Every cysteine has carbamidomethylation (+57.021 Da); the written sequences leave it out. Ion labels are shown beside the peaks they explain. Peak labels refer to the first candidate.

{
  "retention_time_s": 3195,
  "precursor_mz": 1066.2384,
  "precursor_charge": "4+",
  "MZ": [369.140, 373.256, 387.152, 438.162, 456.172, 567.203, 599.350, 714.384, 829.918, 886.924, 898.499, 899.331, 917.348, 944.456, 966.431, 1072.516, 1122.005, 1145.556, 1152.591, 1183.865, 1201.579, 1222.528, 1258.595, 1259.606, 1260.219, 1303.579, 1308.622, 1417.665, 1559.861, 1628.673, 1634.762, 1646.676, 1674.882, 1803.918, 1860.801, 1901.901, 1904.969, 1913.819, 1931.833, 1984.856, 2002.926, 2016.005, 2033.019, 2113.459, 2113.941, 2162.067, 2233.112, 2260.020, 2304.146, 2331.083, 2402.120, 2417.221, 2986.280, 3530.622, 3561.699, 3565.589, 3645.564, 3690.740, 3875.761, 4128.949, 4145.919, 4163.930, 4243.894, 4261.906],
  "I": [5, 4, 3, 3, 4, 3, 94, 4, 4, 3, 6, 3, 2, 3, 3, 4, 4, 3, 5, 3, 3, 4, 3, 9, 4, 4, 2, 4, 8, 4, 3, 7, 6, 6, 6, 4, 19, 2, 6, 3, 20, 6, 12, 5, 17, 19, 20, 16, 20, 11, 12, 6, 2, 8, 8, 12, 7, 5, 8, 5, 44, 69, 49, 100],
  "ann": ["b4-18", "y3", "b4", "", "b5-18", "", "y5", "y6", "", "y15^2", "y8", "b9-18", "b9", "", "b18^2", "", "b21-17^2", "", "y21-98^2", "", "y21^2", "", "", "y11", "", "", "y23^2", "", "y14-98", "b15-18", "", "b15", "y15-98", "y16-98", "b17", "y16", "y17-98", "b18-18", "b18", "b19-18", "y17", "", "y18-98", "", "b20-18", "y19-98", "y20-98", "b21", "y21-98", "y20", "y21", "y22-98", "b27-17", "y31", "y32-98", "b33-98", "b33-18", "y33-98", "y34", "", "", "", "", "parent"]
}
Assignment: EGAESEENADEKKNDTLAAEQTEDLERPPS[Phospho]AIDPEVVR
Estimated confidence: 0.95
Mods: phosphorylation on S30; Chemical formula: C172H278N49O75P; Calculated mass: 4260.9183 Da; Matched intensity: 70%; Bond coverage: 14 of 37; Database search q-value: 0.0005; Source protein: Uncharacterized protein (SMACR_01089, A0A8S8ZFK4); Location: 452-489; Measured neutral mass: 4260.924 Da; Order taken from the database: E1-E4, S5-E7, N8-A9, D10-D15, T16-L17, A19-Q21, D24-R27, P28-S30, A31-I32, P34-E35, V36-R38

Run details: The analysed material came from Sordaria macrospora. Recorded for this sample: strain: R19027 (wild type); genotype: wild type; genome: PRJNA391581; material: mycelium; time: 7 days; medium: BMM liquid medium; method: trypsin digestion, pH 8. The protease here was trypsin.